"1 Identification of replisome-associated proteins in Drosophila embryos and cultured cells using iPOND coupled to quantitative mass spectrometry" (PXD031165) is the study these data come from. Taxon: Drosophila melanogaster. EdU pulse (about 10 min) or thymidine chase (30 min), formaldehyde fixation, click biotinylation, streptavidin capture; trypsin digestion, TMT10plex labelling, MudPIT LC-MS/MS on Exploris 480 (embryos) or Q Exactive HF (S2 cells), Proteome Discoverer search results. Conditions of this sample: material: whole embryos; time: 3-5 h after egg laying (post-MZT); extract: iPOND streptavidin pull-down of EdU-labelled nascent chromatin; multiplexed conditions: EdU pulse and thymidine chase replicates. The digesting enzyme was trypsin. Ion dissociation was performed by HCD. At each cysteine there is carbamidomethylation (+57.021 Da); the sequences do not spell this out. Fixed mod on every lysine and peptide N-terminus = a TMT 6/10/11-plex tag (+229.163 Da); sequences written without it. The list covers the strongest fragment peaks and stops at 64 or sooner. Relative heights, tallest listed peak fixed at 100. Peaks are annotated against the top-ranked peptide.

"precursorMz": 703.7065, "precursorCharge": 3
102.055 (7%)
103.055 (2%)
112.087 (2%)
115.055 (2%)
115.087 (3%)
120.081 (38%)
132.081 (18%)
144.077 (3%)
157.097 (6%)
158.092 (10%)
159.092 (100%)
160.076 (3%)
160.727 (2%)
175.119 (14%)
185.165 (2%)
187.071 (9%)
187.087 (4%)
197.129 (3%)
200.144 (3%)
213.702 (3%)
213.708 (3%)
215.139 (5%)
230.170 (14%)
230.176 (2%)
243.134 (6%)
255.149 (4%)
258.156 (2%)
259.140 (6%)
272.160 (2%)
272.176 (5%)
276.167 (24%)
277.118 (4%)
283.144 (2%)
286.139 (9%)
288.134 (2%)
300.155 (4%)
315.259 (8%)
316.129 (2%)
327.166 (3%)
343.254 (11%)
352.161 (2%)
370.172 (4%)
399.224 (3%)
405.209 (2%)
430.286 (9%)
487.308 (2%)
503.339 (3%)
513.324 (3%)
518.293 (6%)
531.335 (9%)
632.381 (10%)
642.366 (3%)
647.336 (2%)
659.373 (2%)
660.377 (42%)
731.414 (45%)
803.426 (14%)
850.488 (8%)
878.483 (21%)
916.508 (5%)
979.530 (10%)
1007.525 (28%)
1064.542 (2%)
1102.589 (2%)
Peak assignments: y1 +R = 175.119; y2 +T = 276.167; y3 +E = 405.209; y4 +I = 518.293; y5 +E = 647.336; y7 +VG = 803.426; y8 +L = 916.508; y9 +W = 1102.589; b1 +L = 343.254; b2 +S = 430.286; b3 +T = 531.335; b4 +E = 660.377; b5 +A = 731.414; b6 +F = 878.483; b7 +E = 1007.525; y1-17 = 158.092; y2-18 = 258.156; y2-17 = 259.140; b3-18 = 513.324; b4-18 = 642.366; a1 = 315.259; a3 = 503.339; a4 = 632.381; a6 = 850.488; a7 = 979.530; int(VG) = 157.097; int(GE) = 187.071; int(EI-28) = 215.139; int(EI) = 243.134; int(FE) = 277.118; int(VGE) = 286.139; int(EW-28) = 288.134; int(GEI) = 300.155; int(EW) = 316.129; int(LVGE) = 399.224; immonium E = 102.055; immonium R-17 = 112.087; immonium F = 120.081; immonium W = 159.092; intact tag = 230.170
Top candidate: LSTEAFEWLVGEIETR, 99%
Elemental formula: C93[13C]4H150N21[15N]O30 | Error: -0.8 ppm | Cleavages seen: 14 of 15